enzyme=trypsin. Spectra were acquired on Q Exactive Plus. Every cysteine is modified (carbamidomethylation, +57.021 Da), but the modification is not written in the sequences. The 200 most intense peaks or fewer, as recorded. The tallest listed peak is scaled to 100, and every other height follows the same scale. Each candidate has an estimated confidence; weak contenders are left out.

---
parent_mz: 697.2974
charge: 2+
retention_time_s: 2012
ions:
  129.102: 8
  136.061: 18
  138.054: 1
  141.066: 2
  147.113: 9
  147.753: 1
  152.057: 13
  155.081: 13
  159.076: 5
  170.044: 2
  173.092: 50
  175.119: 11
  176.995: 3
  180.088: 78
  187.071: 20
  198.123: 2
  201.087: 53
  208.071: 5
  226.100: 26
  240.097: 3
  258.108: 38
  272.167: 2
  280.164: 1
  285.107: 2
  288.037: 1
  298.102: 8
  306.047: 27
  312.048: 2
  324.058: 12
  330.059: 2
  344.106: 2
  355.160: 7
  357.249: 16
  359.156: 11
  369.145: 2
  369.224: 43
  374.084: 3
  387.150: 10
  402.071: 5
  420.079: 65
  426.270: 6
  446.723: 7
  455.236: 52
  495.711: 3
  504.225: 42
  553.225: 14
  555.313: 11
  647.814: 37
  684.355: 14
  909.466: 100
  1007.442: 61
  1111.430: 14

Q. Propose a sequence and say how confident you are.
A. AEGEPQEES(ph)PLK, 99%

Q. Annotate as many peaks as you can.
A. 129.102: y1-H2O, 147.113: y1, 159.076: int(EG-CO), 173.092: a2, 187.071: int(EG), 201.087: b2, 240.097: b3-H2O, 258.108: b3, 355.160: int(EPQ), 357.249: y3, 359.156: a4, 387.150: b4, 426.270: y4-H3PO4, 455.236: y8-H3PO4^2, 495.711: y8-NH3^2, 504.225: y8^2, 555.313: y5-H3PO4, 684.355: y6-H3PO4, 909.466: y8-H3PO4, 1007.442: y8

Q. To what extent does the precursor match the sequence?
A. theoretical_mz=697.2978; error=-0.5 ppm.

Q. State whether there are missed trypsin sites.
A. Missed cleavages: none.

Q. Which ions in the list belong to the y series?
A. y1, y3 and y8.